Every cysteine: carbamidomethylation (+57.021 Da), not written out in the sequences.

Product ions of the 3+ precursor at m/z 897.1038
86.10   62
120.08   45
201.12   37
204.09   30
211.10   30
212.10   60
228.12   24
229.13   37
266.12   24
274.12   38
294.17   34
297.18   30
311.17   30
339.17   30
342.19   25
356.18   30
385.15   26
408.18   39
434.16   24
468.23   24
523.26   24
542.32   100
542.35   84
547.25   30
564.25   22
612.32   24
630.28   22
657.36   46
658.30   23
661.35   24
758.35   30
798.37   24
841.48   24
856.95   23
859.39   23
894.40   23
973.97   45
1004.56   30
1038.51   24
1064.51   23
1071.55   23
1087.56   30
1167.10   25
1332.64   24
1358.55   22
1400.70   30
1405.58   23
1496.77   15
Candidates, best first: {"EVQCLICCLLHQMYIADPNIAK": "90%"}
Modifications: only the fixed ones | Formula: C116H189N31O34S4 | Calculated monoisotopic mass: 2688.2896 Da | Precursor mass error: -0.0 ppm | Share of listed intensity explained: 29% | Backbone bonds with an ion: 6 of 21 | From protein: Integrator complex subunit 2 (INTS2, Q9H0H0) | Protein positions: 992-1013 | Order not fixed by the main ion series: E1-I6, C7-L10, H11-M13, I15-A16, P18-K22
Fragment annotation: L/I immonium at 86.10 | a2 at 201.12 | b2-H2O at 211.10 | b3-H2O at 339.17 | y5 at 542.32 | y6 at 657.36 | y8 at 841.48 | y16^2 at 973.97 | y9 at 1004.56 | y12 at 1400.70 | y13-NH3 at 1496.77

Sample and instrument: Taxonomy: Homo sapiens. Tryptic peptides from 4 µg cell lysate, injected onto 2 m monolithic silica C18 capillary column (100 µm i.d.), 8 h gradient at 500 nL/min, TripleTOF 5600. Sample details: material: induced pluripotent stem cells; strain: 32R1-P32. Enzyme: trypsin. Tandem mass spectra were obtained on TripleTOF 5600.